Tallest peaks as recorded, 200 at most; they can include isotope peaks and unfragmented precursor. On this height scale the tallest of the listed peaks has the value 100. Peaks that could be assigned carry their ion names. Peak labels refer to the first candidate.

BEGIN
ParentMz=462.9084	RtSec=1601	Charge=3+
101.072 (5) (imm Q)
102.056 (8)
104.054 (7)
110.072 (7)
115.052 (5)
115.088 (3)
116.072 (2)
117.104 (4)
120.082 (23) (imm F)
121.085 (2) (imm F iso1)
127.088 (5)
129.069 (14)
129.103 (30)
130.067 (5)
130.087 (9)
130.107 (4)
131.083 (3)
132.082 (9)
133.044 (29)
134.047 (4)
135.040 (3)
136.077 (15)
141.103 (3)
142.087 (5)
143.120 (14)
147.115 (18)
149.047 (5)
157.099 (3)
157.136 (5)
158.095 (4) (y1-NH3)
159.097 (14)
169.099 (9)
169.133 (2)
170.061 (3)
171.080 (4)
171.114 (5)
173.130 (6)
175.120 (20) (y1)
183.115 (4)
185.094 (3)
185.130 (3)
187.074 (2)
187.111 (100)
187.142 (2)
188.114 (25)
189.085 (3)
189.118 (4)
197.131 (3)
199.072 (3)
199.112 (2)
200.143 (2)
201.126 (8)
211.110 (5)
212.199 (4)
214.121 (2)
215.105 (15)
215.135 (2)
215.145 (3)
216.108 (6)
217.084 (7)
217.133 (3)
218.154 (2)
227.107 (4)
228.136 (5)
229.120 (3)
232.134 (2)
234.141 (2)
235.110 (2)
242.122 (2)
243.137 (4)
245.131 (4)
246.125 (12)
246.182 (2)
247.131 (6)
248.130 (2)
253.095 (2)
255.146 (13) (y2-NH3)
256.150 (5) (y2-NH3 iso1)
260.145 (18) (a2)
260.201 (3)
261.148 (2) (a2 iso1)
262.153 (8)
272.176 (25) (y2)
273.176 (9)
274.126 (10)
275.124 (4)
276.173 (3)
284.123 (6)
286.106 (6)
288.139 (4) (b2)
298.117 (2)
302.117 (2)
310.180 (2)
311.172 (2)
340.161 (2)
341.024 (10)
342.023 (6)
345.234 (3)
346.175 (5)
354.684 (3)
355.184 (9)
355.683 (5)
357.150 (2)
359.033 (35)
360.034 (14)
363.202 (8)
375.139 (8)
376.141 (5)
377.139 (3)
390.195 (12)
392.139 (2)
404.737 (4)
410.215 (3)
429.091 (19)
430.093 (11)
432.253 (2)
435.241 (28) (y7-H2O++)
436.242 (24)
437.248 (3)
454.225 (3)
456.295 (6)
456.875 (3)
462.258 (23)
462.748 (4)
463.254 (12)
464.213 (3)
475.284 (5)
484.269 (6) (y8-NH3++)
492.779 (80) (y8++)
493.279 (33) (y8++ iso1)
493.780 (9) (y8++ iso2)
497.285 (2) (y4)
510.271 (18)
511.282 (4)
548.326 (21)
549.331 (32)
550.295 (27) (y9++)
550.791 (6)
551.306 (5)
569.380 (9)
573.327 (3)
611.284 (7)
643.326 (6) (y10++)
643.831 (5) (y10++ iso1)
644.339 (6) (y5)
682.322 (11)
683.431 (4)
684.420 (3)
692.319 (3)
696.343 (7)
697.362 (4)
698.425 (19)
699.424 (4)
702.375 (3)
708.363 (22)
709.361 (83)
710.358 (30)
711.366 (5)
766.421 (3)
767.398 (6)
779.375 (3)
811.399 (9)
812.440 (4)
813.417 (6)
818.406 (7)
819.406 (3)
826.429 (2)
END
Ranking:
1. TWDPSRFPQPR: near certain
Chemical formula: C63H91N19O17
Monoisotopic mass: 1385.6840 Da
Precursor mass error: +13.9 ppm
Explained intensity: 21%
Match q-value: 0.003
Protein: Neutral alpha-glucosidase AB (GANAB, Q14697)
Protein positions: 440-450
Specificity: one end was not made by the enzyme
Residues whose order the peaks leave open: P4-R6, P8-Q9

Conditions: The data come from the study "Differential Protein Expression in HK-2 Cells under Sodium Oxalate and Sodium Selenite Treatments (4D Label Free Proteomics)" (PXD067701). The sample derives from Homo sapiens. Sample details: strain: HK-2; material: cells. Digestion protease: trypsin. Measured on Q Exactive (HCD).